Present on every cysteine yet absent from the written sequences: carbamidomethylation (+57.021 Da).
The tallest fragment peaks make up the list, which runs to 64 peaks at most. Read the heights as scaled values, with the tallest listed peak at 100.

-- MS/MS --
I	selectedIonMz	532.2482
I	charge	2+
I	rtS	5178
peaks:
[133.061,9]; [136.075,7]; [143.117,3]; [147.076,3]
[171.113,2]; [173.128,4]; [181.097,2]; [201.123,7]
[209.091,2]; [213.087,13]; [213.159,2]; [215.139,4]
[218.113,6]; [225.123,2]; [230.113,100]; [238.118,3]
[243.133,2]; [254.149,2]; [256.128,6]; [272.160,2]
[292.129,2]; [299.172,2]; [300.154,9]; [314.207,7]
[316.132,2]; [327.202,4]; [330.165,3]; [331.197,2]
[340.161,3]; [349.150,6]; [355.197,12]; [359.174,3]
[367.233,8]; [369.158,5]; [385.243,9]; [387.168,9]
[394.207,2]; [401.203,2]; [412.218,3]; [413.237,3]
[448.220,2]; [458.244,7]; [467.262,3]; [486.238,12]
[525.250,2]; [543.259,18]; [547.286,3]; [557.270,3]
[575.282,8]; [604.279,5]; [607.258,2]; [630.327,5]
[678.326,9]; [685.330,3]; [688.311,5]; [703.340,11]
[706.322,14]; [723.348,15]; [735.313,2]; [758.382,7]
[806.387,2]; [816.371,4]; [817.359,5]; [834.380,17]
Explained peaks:
m/z 133.061: y1 +N
m/z 230.113: y2 +P
m/z 316.132: b3 +MPS
m/z 387.168: b4 +A
m/z 486.238: b5 +V
m/z 543.259: b6 +G
m/z 706.322: b7 +Y
m/z 834.380: b8 +Q
m/z 213.087: y2-17
m/z 340.161: y3-18
m/z 369.158: b4-18
m/z 525.250: b6-18
m/z 688.311: b7-18
m/z 816.371: b8-18
m/z 817.359: b8-17
m/z 359.174: a4
m/z 458.244: a5
m/z 678.326: a7
m/z 806.387: a8
m/z 143.117: AV-28 internal
m/z 171.113: AV internal
m/z 238.118: PSA-18 internal
m/z 256.128: PSA internal
m/z 292.129: YQ internal
m/z 349.150: GYQ internal
m/z 355.197: PSAV internal
m/z 412.218: PSAVG internal
m/z 448.220: VGYQ internal
m/z 575.282: PSAVGY internal
m/z 136.075: Imm-Y
Likeliest peptide: MPSAVGYQPN
How sure: 0.99
Runners-up: nothing close
PTMs: none | Calculated monoisotopic mass: 1062.4804 Da | Precursor mass error: +1.3 ppm | Explained intensity: 66% | Bond coverage: 7 of 9 | Protein's organism: Schaalia odontolytica | Order not shown by the fragments: M1-S3

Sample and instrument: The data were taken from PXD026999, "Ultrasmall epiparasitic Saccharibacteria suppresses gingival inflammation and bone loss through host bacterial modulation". The sample was obtained from Schaalia odontolytica. Sample details: material: cell wall; medium: brain heart infusion (BHI) broth; time: 24 h growth; extract: mutanolysin-released cell wall proteins. Digestion of the proteins employed trypsin. Acquisition was done on Orbitrap Fusion.